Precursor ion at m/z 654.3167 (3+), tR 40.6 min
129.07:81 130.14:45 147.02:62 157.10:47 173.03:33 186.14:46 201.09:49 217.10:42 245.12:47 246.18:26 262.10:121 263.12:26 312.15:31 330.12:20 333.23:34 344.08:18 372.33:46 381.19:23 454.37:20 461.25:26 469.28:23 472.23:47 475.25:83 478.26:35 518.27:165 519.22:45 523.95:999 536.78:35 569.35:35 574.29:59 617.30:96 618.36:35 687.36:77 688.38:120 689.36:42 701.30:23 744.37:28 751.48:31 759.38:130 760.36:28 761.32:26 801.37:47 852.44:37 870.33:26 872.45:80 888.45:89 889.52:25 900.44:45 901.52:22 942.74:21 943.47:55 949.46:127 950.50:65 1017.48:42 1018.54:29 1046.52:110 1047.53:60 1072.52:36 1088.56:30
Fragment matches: 518.27 [y5], 759.38 [y8], 262.10 [y2], 688.38 [y7], 617.30 [y6], 888.45 [y9], 475.25 [a5], 129.07 [y1-H2O], 872.45 [b9], 687.36 [b7], 147.02 [y1], 574.29 [b6], 943.47 [b10], 472.23 [b10++], 519.22 [y5 isotope], 1017.48 [y10], 689.36 [y7 isotope], 1072.52 [b11], 536.78 [b11++], 618.36 [y6 isotope], 333.23 [y3], 1088.56 [y11], 1018.54 [y10 isotope], 760.36 [y8 isotope], 744.37 [b8], 461.25 [y4], 889.52 [y9 isotope]
Top hit: KSGETALGQAEEAAVGQADK with an M+1 precursor 0.85
PTMs: none
Molecular formula: C80H134N24O33
Bond coverage: 14 of 19
Protein: A-kinase anchor protein 5 (Akap5, D3YVF0)
Residues: 298-317
Protein's organism: Mus musculus
Measured neutral mass: 1959.928 Da (M+1 peak)
Residues the ladder does not order: K1-A6

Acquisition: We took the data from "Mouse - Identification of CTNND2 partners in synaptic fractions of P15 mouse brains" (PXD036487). Species sampled: Mus musculus. The protease here was trypsin. Run on Orbitrap Fusion, fragmented with HCD. Fragment tolerance: 0.5 m/z.